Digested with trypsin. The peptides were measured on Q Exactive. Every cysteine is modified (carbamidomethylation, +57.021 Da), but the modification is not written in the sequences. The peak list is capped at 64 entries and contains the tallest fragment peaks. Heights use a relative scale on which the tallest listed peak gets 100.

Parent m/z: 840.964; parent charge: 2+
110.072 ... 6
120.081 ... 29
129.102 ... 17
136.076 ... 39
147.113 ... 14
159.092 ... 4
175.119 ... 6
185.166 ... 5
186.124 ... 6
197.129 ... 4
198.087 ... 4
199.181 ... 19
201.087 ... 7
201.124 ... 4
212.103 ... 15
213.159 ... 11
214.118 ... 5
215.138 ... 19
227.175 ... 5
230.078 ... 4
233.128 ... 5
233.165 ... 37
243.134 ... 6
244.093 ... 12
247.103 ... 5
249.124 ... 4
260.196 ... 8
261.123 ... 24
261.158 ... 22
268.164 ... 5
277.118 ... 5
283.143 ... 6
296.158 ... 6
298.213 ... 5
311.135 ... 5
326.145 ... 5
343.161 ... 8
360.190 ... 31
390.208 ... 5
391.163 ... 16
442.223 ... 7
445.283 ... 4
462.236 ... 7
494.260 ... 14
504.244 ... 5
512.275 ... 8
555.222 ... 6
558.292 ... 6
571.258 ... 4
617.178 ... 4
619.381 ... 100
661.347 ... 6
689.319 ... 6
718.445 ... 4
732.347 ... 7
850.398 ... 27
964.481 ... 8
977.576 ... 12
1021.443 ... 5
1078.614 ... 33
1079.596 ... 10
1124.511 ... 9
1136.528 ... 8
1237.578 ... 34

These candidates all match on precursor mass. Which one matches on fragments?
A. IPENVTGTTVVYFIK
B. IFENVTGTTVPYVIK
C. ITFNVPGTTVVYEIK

B, namely IFENVTGTTVPYVIK. Tally of matched b and y ions: 2 for A, 9 for B and 3 for C.

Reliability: high
Assigned peaks: 120.08 imm. F | 129.10 y1-H2O | 136.08 imm. Y | 147.11 y1 | 233.17 a2 | 260.20 y2 | 261.16 b2 | 343.16 internal ENV | 360.19 internal VPY | 390.21 b3 | 391.16 internal FEN | 504.24 b4 | 619.38 y5 | 718.45 y6 | 977.58 y9 | 1078.61 y10